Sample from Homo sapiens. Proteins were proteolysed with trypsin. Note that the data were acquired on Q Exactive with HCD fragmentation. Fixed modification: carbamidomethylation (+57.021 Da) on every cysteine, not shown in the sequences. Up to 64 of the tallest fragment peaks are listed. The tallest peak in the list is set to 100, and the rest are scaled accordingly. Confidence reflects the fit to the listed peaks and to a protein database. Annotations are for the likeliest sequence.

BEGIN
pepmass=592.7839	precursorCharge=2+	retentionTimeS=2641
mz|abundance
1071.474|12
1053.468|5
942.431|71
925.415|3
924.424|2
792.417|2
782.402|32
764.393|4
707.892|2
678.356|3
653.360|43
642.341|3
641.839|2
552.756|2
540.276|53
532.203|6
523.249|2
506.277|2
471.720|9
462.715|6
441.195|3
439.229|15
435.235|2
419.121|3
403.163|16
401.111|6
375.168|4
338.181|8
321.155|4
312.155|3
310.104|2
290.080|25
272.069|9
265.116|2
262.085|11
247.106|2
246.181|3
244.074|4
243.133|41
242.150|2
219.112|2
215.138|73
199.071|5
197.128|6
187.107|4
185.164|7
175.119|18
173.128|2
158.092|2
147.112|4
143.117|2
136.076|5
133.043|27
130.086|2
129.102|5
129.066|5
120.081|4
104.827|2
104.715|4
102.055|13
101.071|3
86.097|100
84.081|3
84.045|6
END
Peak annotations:
- 84.045: imm. E-18
- 86.097: imm. L/I
- 102.055: imm. E
- 133.043: imm. C(cam)
- 136.076: imm. Y
- 158.092: y1-17
- 175.119: y1
- 215.138: a2
- 243.133: b2
- 247.106: TY-18 internal
- 262.085: EC-28 internal
- 265.116: TY internal
- 272.069: EC-18 internal
- 290.080: EC internal
- 321.155: y2-17
- 338.181: y2
- 375.168: a3
- 401.111: ECE-18 internal
- 403.163: b3
- 419.121: ECE internal
- 439.229: y3
- 462.715: y7-18^2+
- 471.720: y7^2+
- 523.249: y4-17
- 532.203: b4
- 540.276: y4
- 653.360: y5
- 764.393: y6-18
- 782.402: y6
- 924.424: y7-18
- 942.431: y7
- 1053.468: y8-18
- 1071.474: y8
Candidate: LECEITTYR
ID confidence: firm, 99%
Also possible: none
PTMs: only the fixed ones
Chemical formula: C50H81N13O18S
Monoisotopic mass: 1183.5543 Da
Error: -0.9 ppm
Cleavages seen: 8 of 8
Species: Homo sapiens